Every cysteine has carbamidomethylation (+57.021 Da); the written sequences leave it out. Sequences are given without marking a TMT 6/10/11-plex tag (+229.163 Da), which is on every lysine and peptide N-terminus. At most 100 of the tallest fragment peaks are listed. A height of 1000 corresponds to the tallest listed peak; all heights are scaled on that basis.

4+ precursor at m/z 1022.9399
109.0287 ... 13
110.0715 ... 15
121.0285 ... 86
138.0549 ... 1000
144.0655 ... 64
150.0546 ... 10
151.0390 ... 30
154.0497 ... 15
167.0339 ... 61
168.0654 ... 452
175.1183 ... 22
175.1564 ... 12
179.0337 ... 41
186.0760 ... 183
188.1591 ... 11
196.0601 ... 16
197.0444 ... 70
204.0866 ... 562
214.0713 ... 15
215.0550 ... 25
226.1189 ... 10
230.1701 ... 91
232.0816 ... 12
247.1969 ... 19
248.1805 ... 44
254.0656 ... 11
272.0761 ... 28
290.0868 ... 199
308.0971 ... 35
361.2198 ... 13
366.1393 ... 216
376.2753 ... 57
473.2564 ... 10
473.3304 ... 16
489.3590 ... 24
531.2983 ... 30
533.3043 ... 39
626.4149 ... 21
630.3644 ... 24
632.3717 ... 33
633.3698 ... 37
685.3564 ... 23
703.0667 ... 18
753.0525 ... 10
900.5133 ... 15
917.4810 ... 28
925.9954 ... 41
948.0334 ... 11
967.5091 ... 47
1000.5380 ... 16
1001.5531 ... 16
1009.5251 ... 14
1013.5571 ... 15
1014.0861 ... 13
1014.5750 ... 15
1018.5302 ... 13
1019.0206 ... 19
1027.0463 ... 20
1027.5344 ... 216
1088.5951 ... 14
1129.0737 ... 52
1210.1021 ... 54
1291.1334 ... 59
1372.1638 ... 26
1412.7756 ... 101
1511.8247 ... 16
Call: NENFN(+2236.76)FTEHLK with an M+1 precursor - 0.90
Molecular formula: C162[13C]8H265N25[15N]2O87
Theoretical neutral mass: 4086.7351 Da
Bond coverage: 4 of 10
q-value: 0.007
Species: Bos taurus
Observed mass: 4087.730 Da (M+1 peak)
Residues the ladder does not order: N1-E2, N3-E8
Marked peaks: {"oxonium HexNAc fragment": 138.05, "oxonium HexNAc": 204.09, "oxonium HexNAc-2H2O": 168.07, "Y1^2+": 1027.53, "oxonium HexHexNAc": 366.14, "oxonium NeuGc-H2O": 290.09, "oxonium HexNAc-H2O": 186.08, "intact tag": 230.17, "oxonium HexNAc fragment": 144.07, "Y4^2+": 1291.13, "y1": 376.28, "Y3^2+": 1210.10, "Y2^2+": 1129.07, "Y0^2+": 926.00, "oxonium NeuGc": 308.10, "Y5^2+": 1372.16, "y2": 489.36, "Y1^3+": 685.36, "y3": 626.41, "imm H": 110.07, "b2": 473.26, "Y2^3+": 753.05}

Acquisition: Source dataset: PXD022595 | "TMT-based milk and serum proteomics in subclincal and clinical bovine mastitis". The sample is from Bos taurus. Recorded for this sample: material: serum. Cleavage enzyme: trypsin. Analysis was carried out on Q Exactive.